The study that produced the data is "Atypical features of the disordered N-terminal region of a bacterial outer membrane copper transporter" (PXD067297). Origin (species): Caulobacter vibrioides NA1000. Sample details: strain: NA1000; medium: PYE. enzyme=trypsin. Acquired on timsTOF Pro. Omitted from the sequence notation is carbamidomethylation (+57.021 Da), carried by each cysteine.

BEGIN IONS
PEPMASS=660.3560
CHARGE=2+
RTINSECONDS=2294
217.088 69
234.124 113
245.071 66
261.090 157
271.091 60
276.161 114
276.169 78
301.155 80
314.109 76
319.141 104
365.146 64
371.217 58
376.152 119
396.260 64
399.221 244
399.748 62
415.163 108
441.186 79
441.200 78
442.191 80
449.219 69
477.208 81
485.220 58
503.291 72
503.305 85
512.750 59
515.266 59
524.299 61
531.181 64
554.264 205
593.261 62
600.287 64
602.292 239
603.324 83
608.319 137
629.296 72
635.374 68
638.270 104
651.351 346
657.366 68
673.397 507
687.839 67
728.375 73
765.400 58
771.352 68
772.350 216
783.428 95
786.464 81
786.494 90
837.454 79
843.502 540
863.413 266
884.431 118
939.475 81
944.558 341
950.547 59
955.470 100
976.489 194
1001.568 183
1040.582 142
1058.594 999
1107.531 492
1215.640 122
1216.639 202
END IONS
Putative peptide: NFGGTGLGLNITR (0.99)
Modifications: none | Monoisotopic mass: 1318.6993 Da | Backbone bonds with an ion: 9 of 12 | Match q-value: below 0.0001 | Species: Caulobacter vibrioides
Fragment ions: 1058.594 -> y11; 843.502 -> y8; 673.397 -> y6; 651.351 -> p-H2O++; 944.558 -> y9; 1001.568 -> y10; 1040.582 -> y11-H2O; 234.124 -> a2; 319.141 -> b3; 786.494 -> y7; 603.324 -> y12++; 477.208 -> b5; 276.169 -> y2; 503.291 -> y4; 629.296 -> b7-H2O